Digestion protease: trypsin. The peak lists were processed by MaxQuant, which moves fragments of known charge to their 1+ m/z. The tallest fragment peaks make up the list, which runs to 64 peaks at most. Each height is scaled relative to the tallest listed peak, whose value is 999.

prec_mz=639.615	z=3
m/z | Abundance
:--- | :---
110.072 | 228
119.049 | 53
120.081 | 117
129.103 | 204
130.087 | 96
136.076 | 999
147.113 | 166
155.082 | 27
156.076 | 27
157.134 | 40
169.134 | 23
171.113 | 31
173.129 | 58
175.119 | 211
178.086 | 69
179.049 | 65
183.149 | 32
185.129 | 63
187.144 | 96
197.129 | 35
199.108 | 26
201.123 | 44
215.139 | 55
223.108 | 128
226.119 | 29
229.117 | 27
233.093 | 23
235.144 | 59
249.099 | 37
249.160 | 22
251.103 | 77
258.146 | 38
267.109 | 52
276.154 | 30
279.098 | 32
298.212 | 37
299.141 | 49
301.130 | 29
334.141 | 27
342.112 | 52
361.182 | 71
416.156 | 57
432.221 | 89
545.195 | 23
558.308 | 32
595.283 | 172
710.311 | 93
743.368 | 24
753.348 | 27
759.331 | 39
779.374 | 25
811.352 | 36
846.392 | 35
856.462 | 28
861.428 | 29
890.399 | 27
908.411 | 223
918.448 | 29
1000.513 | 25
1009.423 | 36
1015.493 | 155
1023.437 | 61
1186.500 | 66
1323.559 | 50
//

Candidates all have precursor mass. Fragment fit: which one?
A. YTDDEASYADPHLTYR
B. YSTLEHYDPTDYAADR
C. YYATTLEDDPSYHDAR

B, i.e. YSTLEHYDPTDYAADR.

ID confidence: 99%
Marked peaks: 110.072 immonium H, 136.076 immonium Y, 171.113 int. PT-CO, 175.119 y1, 187.144 int. TL-CO, 197.129 int. TL-H2O, 199.108 int. PT, 215.139 int. TL, 223.108 a2, 233.093 b2-H2O, 249.099 int. EH-H2O, 251.103 b2, 267.109 int. EH, 279.098 int. YD, 301.130 int. HY, 334.141 b3-H2O, 361.182 y3, 416.156 int. HYD, 432.221 y4, 545.195 int. EHYD, 595.283 y5, 710.311 y6, 811.352 y7, 890.399 y8-H2O, 908.411 y8, 1009.423 b8, 1023.437 y9, 1186.500 y10, 1323.559 y11